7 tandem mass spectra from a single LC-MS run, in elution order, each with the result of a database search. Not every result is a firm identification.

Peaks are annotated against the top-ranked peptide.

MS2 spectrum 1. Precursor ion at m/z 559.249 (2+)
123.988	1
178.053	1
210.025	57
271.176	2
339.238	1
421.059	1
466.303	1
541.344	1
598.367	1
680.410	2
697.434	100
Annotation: -
Matches: no peptide assigned

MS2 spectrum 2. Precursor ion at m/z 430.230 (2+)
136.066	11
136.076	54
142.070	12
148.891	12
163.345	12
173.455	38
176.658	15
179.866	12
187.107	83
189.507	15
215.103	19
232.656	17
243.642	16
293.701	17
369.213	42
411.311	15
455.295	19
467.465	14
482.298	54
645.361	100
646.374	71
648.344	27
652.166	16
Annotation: 645.361 y5, 187.107 a2, 136.076 immonium Y, 482.298 y4, 369.213 y3, 215.103 b2
Matches:
* DVYLSPR(+10)	95%

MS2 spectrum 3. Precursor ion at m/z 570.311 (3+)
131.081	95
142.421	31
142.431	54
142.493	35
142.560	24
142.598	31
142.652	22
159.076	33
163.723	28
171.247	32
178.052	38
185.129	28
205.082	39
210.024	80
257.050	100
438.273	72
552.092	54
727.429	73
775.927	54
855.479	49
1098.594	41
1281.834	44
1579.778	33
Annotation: 131.081 a2, 727.429 y7, 775.927 y14²⁺, 855.479 y8, 159.076 b2, 185.129 y1
Matches:
* SASTEK(+8)LEQGTSALIR(+10)	85%
* something else	15%

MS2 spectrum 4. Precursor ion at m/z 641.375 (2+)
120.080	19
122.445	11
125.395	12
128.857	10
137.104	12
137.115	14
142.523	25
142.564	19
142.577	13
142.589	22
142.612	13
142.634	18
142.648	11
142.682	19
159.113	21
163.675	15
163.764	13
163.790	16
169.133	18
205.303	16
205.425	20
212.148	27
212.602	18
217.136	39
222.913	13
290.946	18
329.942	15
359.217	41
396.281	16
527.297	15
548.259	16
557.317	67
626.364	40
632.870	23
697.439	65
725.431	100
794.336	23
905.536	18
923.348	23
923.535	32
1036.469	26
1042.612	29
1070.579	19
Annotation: 725.431 b6, 557.317 y5, 697.439 a6, 359.217 y3, 626.364 b5, 923.535 b8, 212.148 y2, 120.080 immonium F, 527.297 b4, 137.115 y1-H2O
Matches:
* R(+10)FVNVVPTFGK(+8)	99%

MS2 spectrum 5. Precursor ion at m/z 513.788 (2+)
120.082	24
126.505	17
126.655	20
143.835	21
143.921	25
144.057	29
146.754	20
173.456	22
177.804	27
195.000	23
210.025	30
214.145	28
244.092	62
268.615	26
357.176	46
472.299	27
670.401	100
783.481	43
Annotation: 670.401 y6, 244.092 b2, 357.176 b3, 783.481 y7, 472.299 y4, 120.082 immonium F
Matches:
* NELPTVAFK(+8)	65%
* something else	35%

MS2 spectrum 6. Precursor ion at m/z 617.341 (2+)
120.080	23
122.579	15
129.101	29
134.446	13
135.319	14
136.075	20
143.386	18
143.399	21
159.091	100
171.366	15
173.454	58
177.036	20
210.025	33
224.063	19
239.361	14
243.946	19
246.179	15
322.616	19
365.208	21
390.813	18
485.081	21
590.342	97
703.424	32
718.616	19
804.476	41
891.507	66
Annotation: 159.091 immonium W, 590.342 y5, 891.507 y8, 804.476 y7, 703.424 y6, 129.101 a2
Matches:
* GVWSTLPVNEK(+4)	90%

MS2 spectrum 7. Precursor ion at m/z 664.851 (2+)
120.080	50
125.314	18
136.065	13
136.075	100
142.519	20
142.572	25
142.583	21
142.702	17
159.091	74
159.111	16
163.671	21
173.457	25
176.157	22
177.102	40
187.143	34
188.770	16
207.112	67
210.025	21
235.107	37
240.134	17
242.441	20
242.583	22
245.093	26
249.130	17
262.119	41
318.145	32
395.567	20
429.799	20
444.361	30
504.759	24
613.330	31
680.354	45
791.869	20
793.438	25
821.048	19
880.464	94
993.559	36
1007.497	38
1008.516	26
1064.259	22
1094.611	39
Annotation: 136.075 immonium Y, 880.464 y7, 207.112 a2, 120.080 immonium F, 680.354 y5, 262.119 internal FN, 1094.611 y9, 235.107 b2, 993.559 y8, 318.145 b3-H2O, 793.438 y6
Matches:
* YATLSLFNTYK(+8)	99%

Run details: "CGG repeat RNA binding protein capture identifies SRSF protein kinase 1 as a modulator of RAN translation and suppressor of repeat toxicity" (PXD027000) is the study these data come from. Sample from Homo sapiens. Recorded for this sample: strain: HEK293T; material: cells; extract: FLAG pull-down of PP7-tagged RNA. The proteins were cleaved with trypsin. Data were collected with HCD fragmentation on Orbitrap Fusion.